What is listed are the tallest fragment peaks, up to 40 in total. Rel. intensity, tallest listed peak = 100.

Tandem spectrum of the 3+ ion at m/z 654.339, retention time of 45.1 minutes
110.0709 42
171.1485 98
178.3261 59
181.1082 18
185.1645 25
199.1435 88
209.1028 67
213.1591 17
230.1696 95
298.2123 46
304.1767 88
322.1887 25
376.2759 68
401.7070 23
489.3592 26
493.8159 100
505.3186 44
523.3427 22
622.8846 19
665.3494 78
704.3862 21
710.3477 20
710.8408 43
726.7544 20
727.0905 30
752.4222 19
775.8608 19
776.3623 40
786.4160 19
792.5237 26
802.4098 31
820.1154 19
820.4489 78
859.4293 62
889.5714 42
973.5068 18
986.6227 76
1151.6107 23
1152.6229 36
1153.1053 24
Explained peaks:
376.2759: y1
505.3186: y2
665.3494: y3
802.4098: y4
401.7070: y4++
859.4293: y5
710.3477: y11++
775.8608: y12++
199.1435: b2
298.2123: b3
171.1485: a2
110.0709: imm(H)
230.1696: cleaved tag
Sequence: VVVLMGSTSDLGHC(+57.02)EK(+229.16) (prob. 0.99)
Theoretical neutral mass: 1959.9961 Da
Matched intensity: 42%
Cleavages seen: 9 of 15
Organism: Homo sapiens
Residues whose order the peaks leave open: G6-L11

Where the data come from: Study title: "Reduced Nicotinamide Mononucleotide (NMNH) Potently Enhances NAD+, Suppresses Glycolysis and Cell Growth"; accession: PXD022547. Species: Homo sapiens. The sample: material: cultured cells. enzyme=trypsin. Mass spectrometer: Orbitrap Fusion Lumos. Fragmentation method: HCD.